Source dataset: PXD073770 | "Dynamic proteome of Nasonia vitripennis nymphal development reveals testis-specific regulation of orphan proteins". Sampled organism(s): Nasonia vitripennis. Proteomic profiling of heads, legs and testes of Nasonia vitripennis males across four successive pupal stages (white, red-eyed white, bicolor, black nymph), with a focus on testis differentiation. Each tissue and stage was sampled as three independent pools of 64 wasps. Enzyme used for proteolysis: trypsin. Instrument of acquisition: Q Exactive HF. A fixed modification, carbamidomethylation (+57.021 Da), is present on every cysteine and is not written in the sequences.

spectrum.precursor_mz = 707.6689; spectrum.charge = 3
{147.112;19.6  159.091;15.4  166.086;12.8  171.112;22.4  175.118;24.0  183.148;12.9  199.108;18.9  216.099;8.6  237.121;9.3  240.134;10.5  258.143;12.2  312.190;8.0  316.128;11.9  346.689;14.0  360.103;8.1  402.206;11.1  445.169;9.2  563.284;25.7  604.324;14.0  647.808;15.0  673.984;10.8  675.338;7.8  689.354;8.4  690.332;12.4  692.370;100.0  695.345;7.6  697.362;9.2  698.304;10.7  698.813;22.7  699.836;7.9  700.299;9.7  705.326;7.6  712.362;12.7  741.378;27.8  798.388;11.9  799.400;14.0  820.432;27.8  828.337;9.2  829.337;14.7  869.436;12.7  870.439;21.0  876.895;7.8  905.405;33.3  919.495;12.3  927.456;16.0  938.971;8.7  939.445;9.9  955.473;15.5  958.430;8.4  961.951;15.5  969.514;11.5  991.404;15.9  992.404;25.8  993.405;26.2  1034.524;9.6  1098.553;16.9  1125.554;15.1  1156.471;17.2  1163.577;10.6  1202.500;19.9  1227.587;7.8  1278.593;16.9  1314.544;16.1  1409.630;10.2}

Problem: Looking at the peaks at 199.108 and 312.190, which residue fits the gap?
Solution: The residue mass of leucine or isoleucine (L/I) is 113.084, which matches the gap of 113.082.

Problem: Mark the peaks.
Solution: 175.118 (y1 +R), 692.370 (y5), 346.689 (y5²⁺), 820.432 (y6 +Q), 919.495 (y7 +V), 1034.524 (y8 +D), 1163.577 (y9 +E), 1278.593 (y10 +D), 1409.630 (y11 +M), 705.326 (y11²⁺), 876.895 (y15²⁺), 905.405 (y16²⁺ +G), 961.951 (y17²⁺ +L), 673.984 (y18³⁺ +P), 199.108 (b2 +TP), 312.190 (b3 +L), 712.362 (b8), 958.430 (b10 +MD), 1202.500 (b12 +ED), 675.338 (y5-NH3), 402.206 (y6-NH3²⁺), 171.112 (a2), 216.099 (internal GSA), 240.134 (internal KE-H2O), 258.143 (internal KE), 360.103 (internal DED)

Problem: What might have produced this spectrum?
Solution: TPLGSANAMDEDVQPYKER (prob. 0.99)